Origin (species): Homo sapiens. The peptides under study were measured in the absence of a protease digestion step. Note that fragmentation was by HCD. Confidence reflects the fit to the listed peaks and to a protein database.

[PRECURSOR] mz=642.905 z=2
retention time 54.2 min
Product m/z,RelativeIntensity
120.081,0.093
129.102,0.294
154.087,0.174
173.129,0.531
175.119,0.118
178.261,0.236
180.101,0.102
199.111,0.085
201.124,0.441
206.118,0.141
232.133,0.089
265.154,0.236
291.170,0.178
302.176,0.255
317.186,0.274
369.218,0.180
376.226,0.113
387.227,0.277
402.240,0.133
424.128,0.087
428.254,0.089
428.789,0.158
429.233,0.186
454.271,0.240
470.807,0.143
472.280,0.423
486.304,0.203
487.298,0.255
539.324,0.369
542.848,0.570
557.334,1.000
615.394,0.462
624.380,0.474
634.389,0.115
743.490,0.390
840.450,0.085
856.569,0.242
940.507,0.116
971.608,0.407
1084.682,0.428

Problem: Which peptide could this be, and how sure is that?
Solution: TVLDLKKAIQR
How sure: 99%
Other candidates: none in contention

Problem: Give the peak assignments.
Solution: y9++ at 542.85, a2 at 173.13, y5 at 615.39, b2 at 201.12, y9 at 1084.68, y8 at 971.61, y6 at 743.49, y4 at 487.30, y7 at 856.57, y8++ at 486.30, b4 at 429.23, y7++ at 428.79, y1 at 175.12, parent-NH3++ at 634.39

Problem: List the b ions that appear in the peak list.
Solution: b2 and b4.

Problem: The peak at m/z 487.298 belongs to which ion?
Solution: The ion y4 gives the peak at m/z 487.298; it corresponds to the last 4 residues (AIQR), charge 1+.